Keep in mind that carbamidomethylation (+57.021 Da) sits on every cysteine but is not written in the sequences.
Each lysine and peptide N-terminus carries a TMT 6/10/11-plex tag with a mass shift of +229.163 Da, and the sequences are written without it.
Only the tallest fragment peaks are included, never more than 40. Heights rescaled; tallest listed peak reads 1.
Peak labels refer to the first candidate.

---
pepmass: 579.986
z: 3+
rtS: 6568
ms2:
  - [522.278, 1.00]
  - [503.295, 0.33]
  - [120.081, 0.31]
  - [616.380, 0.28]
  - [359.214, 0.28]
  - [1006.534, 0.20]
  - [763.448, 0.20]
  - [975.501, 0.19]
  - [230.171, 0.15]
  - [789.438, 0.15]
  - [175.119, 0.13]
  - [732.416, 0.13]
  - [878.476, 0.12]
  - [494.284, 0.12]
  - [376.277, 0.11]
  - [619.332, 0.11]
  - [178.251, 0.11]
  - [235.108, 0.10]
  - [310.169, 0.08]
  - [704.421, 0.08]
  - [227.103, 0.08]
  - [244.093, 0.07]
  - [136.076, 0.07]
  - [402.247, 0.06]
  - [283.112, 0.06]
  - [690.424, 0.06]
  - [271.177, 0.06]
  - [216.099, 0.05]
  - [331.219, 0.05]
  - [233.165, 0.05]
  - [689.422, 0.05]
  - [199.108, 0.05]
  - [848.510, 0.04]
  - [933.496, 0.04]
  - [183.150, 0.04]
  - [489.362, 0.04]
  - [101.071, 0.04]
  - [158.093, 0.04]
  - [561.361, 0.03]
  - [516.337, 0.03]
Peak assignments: y1 175.12 | y3 402.25 | y4 503.30 | y5 616.38 | y6 763.45 | y7 878.48 | y9 1006.53 | b1 359.21 | b2 522.28 | b3 619.33 | b4 732.42 | b5 789.44 | b7 975.50 | y1-NH3 158.09 | y2-NH3 271.18 | a1 331.22 | a2 494.28 | a4 704.42 | internal TN 216.10 | internal GAD 244.09 | imm. F 120.08 | imm. Y 136.08 | cleaved tag 230.17
Peptide: EYPIGADFLTNLR
Probability: 99%
Could also be: none close
Modifications: only the fixed ones; Elemental formula: C77[13C]4H125N18[15N]O23; Calculated monoisotopic mass: 1736.9300 Da; Cleavages seen: 11 of 12; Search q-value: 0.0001; Protein: ABC transporter related (Dhaf_4261, B8FUJ6); Stretches of unproven order: N11-L12

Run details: The origin of the sample is Desulfitobacterium hafniense DCB-2. The proteins underwent trypsin digestion. Instrument: Orbitrap Fusion Lumos (fragmentation by HCD).